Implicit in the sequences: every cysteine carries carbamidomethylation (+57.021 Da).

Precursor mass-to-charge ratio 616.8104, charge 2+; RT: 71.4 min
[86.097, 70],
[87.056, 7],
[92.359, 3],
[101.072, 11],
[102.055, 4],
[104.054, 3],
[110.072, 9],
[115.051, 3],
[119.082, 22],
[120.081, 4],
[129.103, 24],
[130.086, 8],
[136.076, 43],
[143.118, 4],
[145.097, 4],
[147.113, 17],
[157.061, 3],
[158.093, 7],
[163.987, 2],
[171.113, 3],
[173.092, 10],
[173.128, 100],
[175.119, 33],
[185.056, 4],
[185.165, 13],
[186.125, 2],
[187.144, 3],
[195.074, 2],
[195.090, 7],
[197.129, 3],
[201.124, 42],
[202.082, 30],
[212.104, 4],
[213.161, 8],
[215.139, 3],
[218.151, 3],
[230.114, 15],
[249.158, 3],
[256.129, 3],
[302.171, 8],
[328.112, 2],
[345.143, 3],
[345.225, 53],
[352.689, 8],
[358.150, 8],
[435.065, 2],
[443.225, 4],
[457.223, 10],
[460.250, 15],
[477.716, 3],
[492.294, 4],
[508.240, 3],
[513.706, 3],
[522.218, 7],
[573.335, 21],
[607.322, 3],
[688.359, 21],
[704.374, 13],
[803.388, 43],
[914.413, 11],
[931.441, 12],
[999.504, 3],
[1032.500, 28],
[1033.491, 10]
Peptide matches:
#1 SLTQDDIDGIR (prob. 99%)
Mass error: +1.5 ppm; Explained intensity: 64%; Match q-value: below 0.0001; Measured neutral mass: 1231.606 Da
Annotated peaks: 86.097 -> immonium L/I | 101.072 -> immonium Q | 143.118 -> GI-28 internal | 158.093 -> y1-17 | 171.113 -> GI internal | 173.128 -> a2 | 175.119 -> y1 | 187.144 -> LT-28 internal | 197.129 -> LT-18 internal | 201.124 -> b2 | 212.104 -> TQ-18 internal | 215.139 -> LT internal | 230.114 -> TQ internal | 302.171 -> b3 | 345.143 -> TQD internal | 345.225 -> y3 | 443.225 -> y4-17 | 457.223 -> y8-18^2 | 460.250 -> y4 | 508.240 -> y9-17^2 | 573.335 -> y5 | 688.359 -> y6 | 803.388 -> y7 | 914.413 -> y8-17 | 931.441 -> y8 | 1032.500 -> y9

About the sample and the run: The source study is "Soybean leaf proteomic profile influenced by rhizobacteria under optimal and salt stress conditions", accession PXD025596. Material from Glycine max was analysed. Conditions of this sample: material: leaf; setting: growth chamber, vermiculite; time: 28 days after planting. The digestion used trypsin. Mass spectrometer: Q Exactive HF.